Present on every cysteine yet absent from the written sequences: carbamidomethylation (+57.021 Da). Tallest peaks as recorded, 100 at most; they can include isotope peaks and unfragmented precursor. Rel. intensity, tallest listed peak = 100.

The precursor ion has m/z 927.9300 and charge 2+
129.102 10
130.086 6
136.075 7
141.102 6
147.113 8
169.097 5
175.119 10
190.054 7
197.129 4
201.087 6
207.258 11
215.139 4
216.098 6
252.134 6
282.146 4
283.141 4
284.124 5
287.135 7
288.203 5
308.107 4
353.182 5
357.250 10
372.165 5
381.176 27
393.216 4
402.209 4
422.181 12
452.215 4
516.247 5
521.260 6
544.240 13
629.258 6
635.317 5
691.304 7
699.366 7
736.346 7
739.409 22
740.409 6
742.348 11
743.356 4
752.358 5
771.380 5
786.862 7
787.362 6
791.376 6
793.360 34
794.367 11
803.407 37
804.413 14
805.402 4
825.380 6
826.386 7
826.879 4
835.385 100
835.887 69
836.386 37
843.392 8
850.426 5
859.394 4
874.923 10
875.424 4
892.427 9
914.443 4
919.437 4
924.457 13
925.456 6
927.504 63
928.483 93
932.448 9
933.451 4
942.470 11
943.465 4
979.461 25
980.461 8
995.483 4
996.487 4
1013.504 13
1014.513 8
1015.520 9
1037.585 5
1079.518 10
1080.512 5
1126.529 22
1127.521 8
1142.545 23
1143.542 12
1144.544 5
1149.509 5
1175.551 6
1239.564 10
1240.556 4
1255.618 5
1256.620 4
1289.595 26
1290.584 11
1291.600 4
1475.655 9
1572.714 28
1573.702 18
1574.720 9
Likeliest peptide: [Carbamyl]-AAPPGEYFSVGSQVSCR, 99%
Elemental formula: C79H119N23O27S
Precursor mass error: +4.7 ppm
Backbone bonds with an ion: 11 of 16
Neutral mass: 1853.845 Da
Order not shown by the fragments: A1-A2, G5-E6, S12-V14, S15-C16
Explained peaks: Imm-Y (136.075); y1 (175.119); internal PPG (252.134); b3 (283.141); internal PGE (284.124); internal PPGE (381.176); y3 (422.181); internal PPGEY (544.240); internal PPGEYF (691.304); y6 (736.346); y14++ (786.862); y14++ iso1 (787.362); y7 (793.360); y7 iso1 (794.367); y15-H2O++ (826.386); y15++ (835.385); y15++ iso1 (835.887); y15++ iso2 (836.386); y8 (892.427); y9 (979.461); y9 iso1 (980.461); y10 (1126.529); y11 (1289.595); y13 (1475.655); y14 (1572.714)

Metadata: Species sampled: Homo sapiens. Recorded for this sample: strain: OVISE; material: cultured cells; genotype: ARID1A mutant with tet-inducible wild-type ARID1A; treatment: doxycycline (ARID1A induction); dose: 1 µg/ml; time: 96 h; medium: RPMI 1640 with 10% fetal calf serum. Digestion of the proteins employed trypsin. Fragmentation used: HCD.